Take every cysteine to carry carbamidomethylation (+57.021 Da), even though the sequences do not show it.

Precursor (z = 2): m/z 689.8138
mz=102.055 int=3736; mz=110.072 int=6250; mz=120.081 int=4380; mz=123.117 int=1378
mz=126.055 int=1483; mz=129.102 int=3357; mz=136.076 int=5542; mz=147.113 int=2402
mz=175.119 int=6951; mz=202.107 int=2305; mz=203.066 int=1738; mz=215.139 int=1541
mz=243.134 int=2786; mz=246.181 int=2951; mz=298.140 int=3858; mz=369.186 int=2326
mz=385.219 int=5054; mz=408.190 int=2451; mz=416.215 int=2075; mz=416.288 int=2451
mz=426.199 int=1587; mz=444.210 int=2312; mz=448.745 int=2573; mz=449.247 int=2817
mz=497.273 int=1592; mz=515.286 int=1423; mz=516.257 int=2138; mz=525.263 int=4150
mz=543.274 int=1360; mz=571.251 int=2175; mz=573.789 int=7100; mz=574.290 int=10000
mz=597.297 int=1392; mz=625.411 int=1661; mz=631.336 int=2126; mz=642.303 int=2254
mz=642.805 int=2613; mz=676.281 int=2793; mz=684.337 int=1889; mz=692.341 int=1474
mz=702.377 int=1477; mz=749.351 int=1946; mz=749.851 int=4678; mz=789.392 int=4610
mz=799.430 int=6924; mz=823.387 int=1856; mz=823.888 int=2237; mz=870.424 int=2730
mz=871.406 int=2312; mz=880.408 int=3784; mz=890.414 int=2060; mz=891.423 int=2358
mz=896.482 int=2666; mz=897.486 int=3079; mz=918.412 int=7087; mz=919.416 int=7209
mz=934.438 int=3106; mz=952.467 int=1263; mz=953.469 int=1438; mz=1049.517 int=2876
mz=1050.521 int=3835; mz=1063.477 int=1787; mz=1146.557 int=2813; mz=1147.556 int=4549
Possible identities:
* N(+0.98)SLESYLYNM(+15.99)K	90%
Chemical formula: C60H91N13O22S | Monoisotopic mass: 1377.6122 Da | Mass error: +0.6 ppm | Source protein: Molecular chaperones GRP78/BiP/KAR2, HSP70 superfamily (HSP, D7FQC8) | Species: Ectocarpus siliculosus | Precursor neutral mass: 1377.613 Da
Labelled peaks:
mz,ion
147.113,y1
408.190,y3
571.251,y4
684.337,y5
934.438,y7
1063.477,y8
203.066,b2
129.102,y1-H2O
298.140,b3-H2O
102.055,imm E
136.076,imm Y

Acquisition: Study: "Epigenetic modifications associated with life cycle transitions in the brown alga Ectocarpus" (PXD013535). The sample was sourced from Ectocarpus siliculosus. Sample conditions: strain: Ec32; material: histones from isolated nuclei; extract: acid-extracted histones, SDS-PAGE gel band, protease digest. The digesting enzyme was trypsin. Acquisition details: instrument Q Exactive HF-X, fragmentation HCD.